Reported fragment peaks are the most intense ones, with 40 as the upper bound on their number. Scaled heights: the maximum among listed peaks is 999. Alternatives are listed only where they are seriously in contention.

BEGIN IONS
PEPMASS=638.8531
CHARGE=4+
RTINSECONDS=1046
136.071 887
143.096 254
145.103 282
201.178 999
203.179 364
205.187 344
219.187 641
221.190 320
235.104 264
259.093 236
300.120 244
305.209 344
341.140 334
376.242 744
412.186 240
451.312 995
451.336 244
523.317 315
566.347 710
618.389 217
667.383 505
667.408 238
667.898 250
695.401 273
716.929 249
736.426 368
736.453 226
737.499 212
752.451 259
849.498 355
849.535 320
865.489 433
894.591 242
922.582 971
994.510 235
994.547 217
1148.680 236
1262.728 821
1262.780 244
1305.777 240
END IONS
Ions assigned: 451.312 (y1); 566.347 (y2); 695.401 (y3); 737.499 (b1); 922.582 (b3); 1148.680 (b5); 1262.728 (b6); 667.383 (b7++); 716.929 (b8++); 894.591 (a3); 305.209 (intact tag)
Top candidate: [iTRAQ8plex]-K[iTRAQ8plex]GQPENAVYDFEDK[iTRAQ8plex]
Certainty: secure
Chemical formula: C93[13C]21H178N27[15N]3O35; Precursor error: +5.7 ppm; Share of listed intensity explained: 35%; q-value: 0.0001

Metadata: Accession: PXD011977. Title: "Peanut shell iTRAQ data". Sample organism: Arachis hypogaea. The sample: run type: fraction series; material: shell; extract: high-pH reversed-phase peptide fraction; itraq channels: mixed treatment conditions. Proteolysis was carried out with trypsin. Measurements were performed with TripleTOF 5600 as the instrument.